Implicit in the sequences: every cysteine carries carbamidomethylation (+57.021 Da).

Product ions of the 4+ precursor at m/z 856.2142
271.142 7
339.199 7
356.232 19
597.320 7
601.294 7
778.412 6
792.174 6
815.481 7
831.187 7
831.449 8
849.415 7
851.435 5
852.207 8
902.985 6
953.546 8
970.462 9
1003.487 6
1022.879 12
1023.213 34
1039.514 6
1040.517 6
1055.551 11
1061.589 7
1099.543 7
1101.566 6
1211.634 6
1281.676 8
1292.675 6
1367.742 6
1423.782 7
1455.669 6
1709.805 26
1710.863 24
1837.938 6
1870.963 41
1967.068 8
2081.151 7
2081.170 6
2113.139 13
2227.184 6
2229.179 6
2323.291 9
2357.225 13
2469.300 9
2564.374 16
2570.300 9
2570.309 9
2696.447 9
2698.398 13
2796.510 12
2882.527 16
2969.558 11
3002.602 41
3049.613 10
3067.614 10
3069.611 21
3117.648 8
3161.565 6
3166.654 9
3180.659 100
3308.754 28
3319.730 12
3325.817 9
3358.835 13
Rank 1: IKNPSSVLNLEDLKPGVYLLEFTM[Oxidation]KDNSLK
ID confidence: fairly confident
Bond coverage: 13 of 29 | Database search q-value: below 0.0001 | Neutral mass: 3420.828 Da | Order taken from the database: S6-V7, L8-N9, L10-E11, D12-L13, P15-L19, L20-E21, F22-T23, M24-K30
Fragment ions: 339.199 (b(3)-NH3), 356.232 (b(3)), 851.435 (y(7)), 953.546 (b(9)), 1022.879 (y(27)(3+)), 1023.213 (y(27)(3+) iso1), 1099.543 (y(9)), 1292.675 (b(12)-H2O), 1423.782 (b(13)), 1870.963 (y(16)), 2081.170 (b(19)), 2227.184 (y(19)), 2323.291 (b(21)), 2469.300 (y(21)), 2696.447 (y(23)), 2882.527 (y(25)), 2969.558 (y(26)), 3002.602 (y(27)-CH4SO), 3049.613 (y(27)-NH3), 3180.659 (y(28)), 3308.754 (y(29))

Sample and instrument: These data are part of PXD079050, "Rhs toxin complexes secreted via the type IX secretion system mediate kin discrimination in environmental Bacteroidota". Origin (species): Chryseobacterium nematophagum. Recorded for this sample: material: culture supernatant (secreted proteins); genotype: wild type; time: overnight culture; extract: TCA precipitation. For digestion, trypsin was used. MS instrument: timsTOF HT.